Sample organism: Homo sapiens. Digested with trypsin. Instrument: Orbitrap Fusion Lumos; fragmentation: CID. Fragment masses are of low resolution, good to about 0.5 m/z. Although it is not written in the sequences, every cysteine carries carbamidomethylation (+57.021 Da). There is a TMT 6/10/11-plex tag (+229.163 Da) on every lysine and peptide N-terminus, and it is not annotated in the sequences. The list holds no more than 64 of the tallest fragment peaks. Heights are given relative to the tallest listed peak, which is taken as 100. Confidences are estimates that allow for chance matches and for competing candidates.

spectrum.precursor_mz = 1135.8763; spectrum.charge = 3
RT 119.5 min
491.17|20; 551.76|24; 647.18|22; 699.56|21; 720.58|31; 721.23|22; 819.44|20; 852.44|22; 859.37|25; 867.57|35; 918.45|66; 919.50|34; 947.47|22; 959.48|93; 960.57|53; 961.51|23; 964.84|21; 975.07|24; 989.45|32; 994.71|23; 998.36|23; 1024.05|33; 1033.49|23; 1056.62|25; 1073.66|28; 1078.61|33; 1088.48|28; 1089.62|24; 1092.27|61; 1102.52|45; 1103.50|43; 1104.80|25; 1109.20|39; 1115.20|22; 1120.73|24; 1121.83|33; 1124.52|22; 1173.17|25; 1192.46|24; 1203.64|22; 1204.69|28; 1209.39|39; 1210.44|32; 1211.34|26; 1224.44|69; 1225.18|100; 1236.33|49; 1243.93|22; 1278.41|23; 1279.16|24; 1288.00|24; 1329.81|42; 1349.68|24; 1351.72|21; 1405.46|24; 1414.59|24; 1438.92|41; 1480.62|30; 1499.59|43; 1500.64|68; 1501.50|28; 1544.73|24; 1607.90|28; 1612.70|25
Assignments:
* 959.48 = y9
* 1088.48 = y10 +E
* 1349.68 = y12 +FN
* 964.84 = y17^2+
* 1109.20 = y20^2+ +DSS
* 1209.39 = y22^2+ +LS
* 1329.81 = y25^2+ +AVA
* 647.18 = b4
* 819.44 = b6 +TA
* 918.45 = b7 +V
* 989.45 = b8 +A
* 551.76 = b9^2+ +L
* 1224.44 = b21^2+
* 1544.73 = b27^2+
* 1102.52 = b9 or b19^2+
* 919.50 = b7 13C
* 960.57 = y9 13C
* 1089.62 = y10 13C
Best hit: SQDSTAVALSDSSSTQDFFNEPTSLLEGSR (90%)
Modifications: only the fixed ones
Monoisotopic mass: 3404.6059 Da
Matched intensity: 33%
From protein: Calcineurin-binding protein cabin-1 (CABIN1, Q9Y6J0)
Protein positions: 1375-1404